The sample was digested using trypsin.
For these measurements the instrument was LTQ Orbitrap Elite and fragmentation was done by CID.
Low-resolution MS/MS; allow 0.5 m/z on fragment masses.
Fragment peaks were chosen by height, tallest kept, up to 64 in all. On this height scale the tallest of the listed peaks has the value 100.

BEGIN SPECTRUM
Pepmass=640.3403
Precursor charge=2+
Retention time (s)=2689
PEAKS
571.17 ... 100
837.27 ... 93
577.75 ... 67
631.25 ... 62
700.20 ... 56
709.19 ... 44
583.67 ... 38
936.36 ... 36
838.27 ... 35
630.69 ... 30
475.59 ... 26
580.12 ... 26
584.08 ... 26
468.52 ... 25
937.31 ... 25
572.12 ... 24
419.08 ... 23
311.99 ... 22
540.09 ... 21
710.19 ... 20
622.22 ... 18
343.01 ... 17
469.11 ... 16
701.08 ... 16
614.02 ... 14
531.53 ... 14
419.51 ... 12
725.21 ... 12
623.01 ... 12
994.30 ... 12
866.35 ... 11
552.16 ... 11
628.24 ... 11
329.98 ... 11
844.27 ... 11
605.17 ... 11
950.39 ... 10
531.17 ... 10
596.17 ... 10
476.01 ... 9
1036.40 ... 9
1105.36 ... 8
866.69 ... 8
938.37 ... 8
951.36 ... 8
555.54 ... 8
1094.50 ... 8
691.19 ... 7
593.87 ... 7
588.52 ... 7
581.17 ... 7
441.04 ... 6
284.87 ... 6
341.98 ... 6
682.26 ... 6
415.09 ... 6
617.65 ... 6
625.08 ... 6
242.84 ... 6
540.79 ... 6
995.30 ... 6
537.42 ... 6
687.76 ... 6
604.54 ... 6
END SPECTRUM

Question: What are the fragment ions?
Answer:
571.17	y4+
837.27	y6+
631.25	precursor-H2O++
700.20	y5+
709.19	b6+
583.67	y9++
838.27	y6+ 13C
475.59	y7++
580.12	b5+
572.12	y4+ 13C
419.08	y6++
311.99	b3-H2O+
540.09	y8++
710.19	b6+ 13C
701.08	y5+ 13C
552.16	a5+
329.98	b3+
950.39	y7+
1105.36	b9+
691.19	b6-H2O+
581.17	b5+ 13C
682.26	y5-H2O+
415.09	a4+

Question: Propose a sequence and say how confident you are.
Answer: ISEIHEPWIR
Assignment confidence: secure

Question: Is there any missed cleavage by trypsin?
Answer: No missed cleavages.

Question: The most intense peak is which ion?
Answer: Assignment for m/z 571.17: y4+, i.e. the last 4 residues (PWIR), charge 1+.